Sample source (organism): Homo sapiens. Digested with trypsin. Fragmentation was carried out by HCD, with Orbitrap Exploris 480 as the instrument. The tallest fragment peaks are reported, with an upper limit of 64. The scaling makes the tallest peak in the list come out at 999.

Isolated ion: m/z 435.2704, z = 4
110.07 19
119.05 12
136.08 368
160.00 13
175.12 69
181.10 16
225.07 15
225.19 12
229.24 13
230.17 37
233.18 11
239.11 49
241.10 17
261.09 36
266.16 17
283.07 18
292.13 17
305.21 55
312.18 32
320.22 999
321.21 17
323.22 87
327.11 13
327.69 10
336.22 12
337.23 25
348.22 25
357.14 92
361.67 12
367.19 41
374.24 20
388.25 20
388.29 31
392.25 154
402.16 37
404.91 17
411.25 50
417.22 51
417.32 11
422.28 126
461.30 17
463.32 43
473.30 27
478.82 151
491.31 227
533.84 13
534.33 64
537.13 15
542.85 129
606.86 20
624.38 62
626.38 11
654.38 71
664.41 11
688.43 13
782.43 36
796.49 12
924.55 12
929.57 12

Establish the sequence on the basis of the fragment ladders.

Precursor neutral mass is 1737.052 Da (m/z 435.2704, charge state 4+).

y ions: C-terminus first, starting mass water plus a proton (19.018):
y1 175.12: +156.10 = R
y2 312.18: +137.06 = H
y3 411.25: +99.07 = V
Between the last y ion and the whole peptide (MH+): 1326.81 = residues not identified by this step

With a proton (1.007) as the starting point, the b ladder from the N-terminus reads:
b1 392.25: +391.24 = S with the terminal +304.21
b2 491.31: +99.06 = V
b3 654.38: +163.07 = Y
b4 782.43: +128.05 = Q

Joining the ladders at b 782.43 and y 411.25: 545.39 = a gap that fits K(+304.21) + L/I (order open)

So far the sequence reads [+304.2071]-SVYQ<545.39>VHR, with masses in place of the unread parts.

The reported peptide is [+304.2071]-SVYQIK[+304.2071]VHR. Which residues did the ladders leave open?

IK[+304.2071] accounts for the 545.39 gap (calc. 545.386).
The whole peptide comes to 1737.055 Da, against 1737.052 measured.

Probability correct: 99%
Ions assigned: 110.07 = H immonium | 136.08 = Y immonium | 175.12 = y1 | 292.13 = internal YQ | 305.21 = intact tag | 312.18 = y2 | 392.25 = b1 | 411.25 = y3 | 422.28 = y4²⁺ | 463.32 = a2 | 473.30 = b2-H2O | 478.82 = y5²⁺ | 491.31 = b2 | 534.33 = y6-NH3²⁺ | 542.85 = y6²⁺ | 624.38 = y7²⁺ | 626.38 = a3 | 654.38 = b3 | 664.41 = b6²⁺ | 782.43 = b4